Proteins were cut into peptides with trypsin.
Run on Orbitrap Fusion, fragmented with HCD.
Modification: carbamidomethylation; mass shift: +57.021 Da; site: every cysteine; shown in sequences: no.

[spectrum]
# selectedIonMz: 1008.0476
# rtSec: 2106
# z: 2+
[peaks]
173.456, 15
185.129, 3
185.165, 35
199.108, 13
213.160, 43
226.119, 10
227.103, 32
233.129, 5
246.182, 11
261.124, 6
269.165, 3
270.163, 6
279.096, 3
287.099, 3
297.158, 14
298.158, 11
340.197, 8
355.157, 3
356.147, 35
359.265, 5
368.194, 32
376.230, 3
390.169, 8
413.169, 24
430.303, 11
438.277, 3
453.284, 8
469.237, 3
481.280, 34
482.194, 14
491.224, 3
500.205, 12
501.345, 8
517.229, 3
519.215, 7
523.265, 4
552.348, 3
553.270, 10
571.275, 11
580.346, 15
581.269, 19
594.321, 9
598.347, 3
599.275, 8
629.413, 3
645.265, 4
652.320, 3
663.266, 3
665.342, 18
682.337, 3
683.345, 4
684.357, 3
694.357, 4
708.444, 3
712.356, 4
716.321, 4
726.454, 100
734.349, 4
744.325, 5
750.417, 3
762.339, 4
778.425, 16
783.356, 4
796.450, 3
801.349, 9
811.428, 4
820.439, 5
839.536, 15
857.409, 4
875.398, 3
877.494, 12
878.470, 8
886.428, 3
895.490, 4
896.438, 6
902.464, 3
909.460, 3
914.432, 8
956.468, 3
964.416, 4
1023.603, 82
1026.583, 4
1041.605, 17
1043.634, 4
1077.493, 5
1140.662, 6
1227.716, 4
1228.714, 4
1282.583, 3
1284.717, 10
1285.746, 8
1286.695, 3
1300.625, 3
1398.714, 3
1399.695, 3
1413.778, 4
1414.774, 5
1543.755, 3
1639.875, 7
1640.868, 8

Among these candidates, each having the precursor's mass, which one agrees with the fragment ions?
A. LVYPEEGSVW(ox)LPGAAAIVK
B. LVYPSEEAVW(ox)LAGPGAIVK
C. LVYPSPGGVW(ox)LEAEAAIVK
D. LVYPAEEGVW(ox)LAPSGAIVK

A, which is LVYPEEGSVW(ox)LPGAAAIVK.

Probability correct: 0.90
Peak labels: y2 +VK at 246.182 | y3 +I at 359.265 | y4 +A at 430.303 | y5 +A at 501.345 | y8 +PGA at 726.454 | y9 +L at 839.536 | y10 +W(ox) at 1041.605 | y11 +V at 1140.662 | y12 +S at 1227.716 | y13 +G at 1284.717 | y14 +E at 1413.778 | y16 +PE at 1639.875 | y16^2+ at 820.439 | b2 +LV at 213.160 | b3 +Y at 376.230 | y16-18^2+ at 811.428 | b8-18 at 857.409 | b9-18 at 956.468 | a2 at 185.165 | internal PGA at 226.119 | internal PGAA at 297.158 | internal PEE at 356.147 | internal PGAAA at 368.194 | internal YPE at 390.169 | internal PEEG at 413.169 | internal PGAAAI at 481.280 | y12 isotope at 1228.714 | y14 isotope at 1414.774 | y16 isotope at 1640.868